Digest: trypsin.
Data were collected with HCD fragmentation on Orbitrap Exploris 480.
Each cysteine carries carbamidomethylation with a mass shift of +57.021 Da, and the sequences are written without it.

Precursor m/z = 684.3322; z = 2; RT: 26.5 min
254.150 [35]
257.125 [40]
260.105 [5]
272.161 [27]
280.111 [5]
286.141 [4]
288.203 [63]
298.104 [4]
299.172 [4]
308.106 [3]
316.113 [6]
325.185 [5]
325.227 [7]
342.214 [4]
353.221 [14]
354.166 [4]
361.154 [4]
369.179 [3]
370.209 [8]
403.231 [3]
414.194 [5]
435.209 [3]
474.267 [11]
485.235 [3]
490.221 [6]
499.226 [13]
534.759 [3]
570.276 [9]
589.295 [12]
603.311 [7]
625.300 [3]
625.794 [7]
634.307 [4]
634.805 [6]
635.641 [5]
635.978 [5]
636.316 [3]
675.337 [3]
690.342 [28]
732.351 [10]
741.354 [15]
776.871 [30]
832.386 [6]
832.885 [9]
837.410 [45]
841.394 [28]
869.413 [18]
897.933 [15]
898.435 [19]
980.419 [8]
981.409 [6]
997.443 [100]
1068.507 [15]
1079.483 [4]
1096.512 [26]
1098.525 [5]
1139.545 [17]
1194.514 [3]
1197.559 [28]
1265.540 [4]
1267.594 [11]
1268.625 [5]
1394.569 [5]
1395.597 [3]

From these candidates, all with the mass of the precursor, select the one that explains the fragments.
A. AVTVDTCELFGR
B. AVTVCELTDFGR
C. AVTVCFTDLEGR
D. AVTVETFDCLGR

Final answer: C, AVTVCFTDLEGR. Match counts for b and y ions: 5 for A, 6 for B, 9 for C and 5 for D.

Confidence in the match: very high, 99%
Fragment assignments: y8 997.443, y7 837.410, b3-18 254.150, y6 690.342, y10 1197.559, b3 272.161, y9 1096.512, b4-18 353.221, y8^2 499.226, y5 589.295, y4 474.267, y8-17 980.419, y8-18^2 490.221, internal VC 260.105, internal CF-28 280.111, internal TVC 361.154, y9-17 1079.483, internal CF 308.106
Probable co-eluting peptide: AGQLEADVQAAQHEAEDLR, charge 3, m/z 684.33; its peaks: b3 257.125, y2 288.203, b4 370.209, y3 403.231, y5 603.311, y6 732.351, y7 869.413, y9 1068.507, y10 1139.545